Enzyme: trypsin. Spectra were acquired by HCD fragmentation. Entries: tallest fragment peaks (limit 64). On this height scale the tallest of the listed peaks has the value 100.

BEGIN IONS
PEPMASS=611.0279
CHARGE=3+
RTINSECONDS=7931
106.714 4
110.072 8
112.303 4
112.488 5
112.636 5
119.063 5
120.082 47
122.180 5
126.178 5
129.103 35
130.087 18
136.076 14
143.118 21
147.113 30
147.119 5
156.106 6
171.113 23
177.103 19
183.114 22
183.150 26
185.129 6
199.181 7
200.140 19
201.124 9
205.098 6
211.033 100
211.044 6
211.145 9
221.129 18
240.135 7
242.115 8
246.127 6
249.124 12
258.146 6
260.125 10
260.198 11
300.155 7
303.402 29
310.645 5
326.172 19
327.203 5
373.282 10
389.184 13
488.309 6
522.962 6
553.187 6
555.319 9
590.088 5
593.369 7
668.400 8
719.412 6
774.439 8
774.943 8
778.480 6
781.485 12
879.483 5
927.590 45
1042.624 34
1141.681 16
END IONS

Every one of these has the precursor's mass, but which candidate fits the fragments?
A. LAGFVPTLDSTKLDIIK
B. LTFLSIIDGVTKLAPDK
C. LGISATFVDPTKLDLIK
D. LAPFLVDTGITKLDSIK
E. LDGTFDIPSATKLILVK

Candidate C. Number of matched b and y ions: 5 for A, 1 for B, 9 for C, 3 for D and 1 for E.

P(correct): 99%
Explained peaks:
120.082: imm. F
129.103: y1-H2O
130.087: y1-NH3
143.118: a2
147.113: y1
171.113: b2
240.135: internal-GIS-H2O
242.115: internal-SAT-H2O
258.146: internal-GIS
260.125: internal-SAT
260.198: y2
327.203: internal-PTK
373.282: y3
488.309: y4
555.319: internal-PTKLD
668.400: internal-PTKLDL
774.439: y14++
774.943: y14++ isotope
927.590: y8
1042.624: y9
1141.681: y10